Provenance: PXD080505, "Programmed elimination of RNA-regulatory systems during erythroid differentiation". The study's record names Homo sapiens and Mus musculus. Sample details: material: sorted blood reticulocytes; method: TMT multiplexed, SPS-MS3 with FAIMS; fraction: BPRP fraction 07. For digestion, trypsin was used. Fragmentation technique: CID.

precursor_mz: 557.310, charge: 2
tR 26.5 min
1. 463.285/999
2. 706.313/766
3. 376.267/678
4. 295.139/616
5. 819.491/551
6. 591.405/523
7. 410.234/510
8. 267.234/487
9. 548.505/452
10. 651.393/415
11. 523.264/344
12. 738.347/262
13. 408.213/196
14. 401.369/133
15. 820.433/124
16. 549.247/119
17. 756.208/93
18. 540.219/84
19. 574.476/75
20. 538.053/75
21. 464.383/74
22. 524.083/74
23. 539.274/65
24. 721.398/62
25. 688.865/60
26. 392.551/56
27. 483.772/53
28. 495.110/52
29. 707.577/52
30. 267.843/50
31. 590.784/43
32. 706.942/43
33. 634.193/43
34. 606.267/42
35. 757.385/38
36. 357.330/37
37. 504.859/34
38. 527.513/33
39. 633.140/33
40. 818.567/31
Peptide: FFIDQSK(tmt)
Probability correct: 0.99
Runners-up: none
Chemical formula: C50[13C]4H81N10[15N]O14
Bonds covered: 6 of 6
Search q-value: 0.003
Observed mass: 1112.605 Da
Peak annotations:
1. 463.285/999 y2
2. 706.313/766 n/a
3. 376.267/678 y1
4. 295.139/616 b2
5. 819.491/551 y5
6. 591.405/523 n/a
7. 410.234/510 y5^2
8. 267.234/487 n/a
9. 548.505/452 n/a
10. 651.393/415 n/a
11. 523.264/344 b4
12. 738.347/262 b6
13. 408.213/196 b3
14. 401.369/133 n/a
15. 820.433/124 n/a
16. 549.247/119 n/a
17. 756.208/93 n/a
18. 540.219/84 n/a
19. 574.476/75 n/a
20. 538.053/75 n/a
21. 464.383/74 n/a
22. 524.083/74 n/a
23. 539.274/65 n/a
24. 721.398/62 n/a
25. 688.865/60 n/a
26. 392.551/56 n/a
27. 483.772/53 y6^2
28. 495.110/52 n/a
29. 707.577/52 n/a
30. 267.843/50 n/a
31. 590.784/43 n/a
32. 706.942/43 n/a
33. 634.193/43 n/a
34. 606.267/42 n/a
35. 757.385/38 n/a
36. 357.330/37 n/a
37. 504.859/34 n/a
38. 527.513/33 n/a
39. 633.140/33 n/a
40. 818.567/31 n/a